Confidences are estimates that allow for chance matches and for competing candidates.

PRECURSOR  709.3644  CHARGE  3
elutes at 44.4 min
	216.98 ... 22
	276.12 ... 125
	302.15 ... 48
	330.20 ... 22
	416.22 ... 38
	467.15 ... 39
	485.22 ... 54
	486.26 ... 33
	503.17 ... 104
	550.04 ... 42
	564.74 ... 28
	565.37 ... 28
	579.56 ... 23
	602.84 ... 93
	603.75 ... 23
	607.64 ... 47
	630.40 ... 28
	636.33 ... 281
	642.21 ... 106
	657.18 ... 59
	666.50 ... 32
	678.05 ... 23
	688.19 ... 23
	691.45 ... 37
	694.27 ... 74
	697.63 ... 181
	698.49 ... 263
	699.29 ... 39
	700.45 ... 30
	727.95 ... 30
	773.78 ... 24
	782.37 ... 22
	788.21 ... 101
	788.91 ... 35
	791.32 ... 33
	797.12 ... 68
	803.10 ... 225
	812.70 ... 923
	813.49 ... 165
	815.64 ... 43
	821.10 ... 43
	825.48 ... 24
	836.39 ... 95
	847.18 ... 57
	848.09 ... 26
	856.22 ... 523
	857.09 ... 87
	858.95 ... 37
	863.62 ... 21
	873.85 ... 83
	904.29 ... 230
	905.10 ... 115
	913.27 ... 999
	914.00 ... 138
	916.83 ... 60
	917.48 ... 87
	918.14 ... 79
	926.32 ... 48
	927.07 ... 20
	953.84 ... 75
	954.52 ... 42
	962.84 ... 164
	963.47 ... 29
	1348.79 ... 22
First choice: SDVNSPDVVDLDRPLIDTR
Assignment confidence: 90%
Modified residues: none; Formula: C89H148N26O34; Theoretical neutral mass: 2125.0651 Da; Matched intensity: 57%; Bond coverage: 6 of 18; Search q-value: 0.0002; Source protein: TRUD domain-containing protein (TB927.1.1600, Q4GZ59); Location: 1440-1458
Explained peaks: 276.12 = y2, 302.15 = b3, 416.22 = b4, 485.22 = b5-H2O, 503.17 = b5, 550.04 = y9++, 636.33 = y17-H2O+++ or y17-NH3+++, 642.21 = y17+++, 803.10 = b15-H2O++, 812.70 = y14++, 856.22 = y15++, 904.29 = y16-H2O++ or y16-NH3++, 913.27 = y16++ or b9, 962.84 = y17++

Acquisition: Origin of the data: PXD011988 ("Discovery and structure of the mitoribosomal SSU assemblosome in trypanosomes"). The sample material stems from Trypanosoma brucei brucei TREU927. Experimental condition: strain: TREU927; material: affinity-purified mitoribosomal small subunit assembly intermediate. Protein digestion was performed with trypsin. The mass spectrometer used for acquisition was LTQ Orbitrap Elite. Fragments were measured at unit resolution, so match them within 0.5 m/z.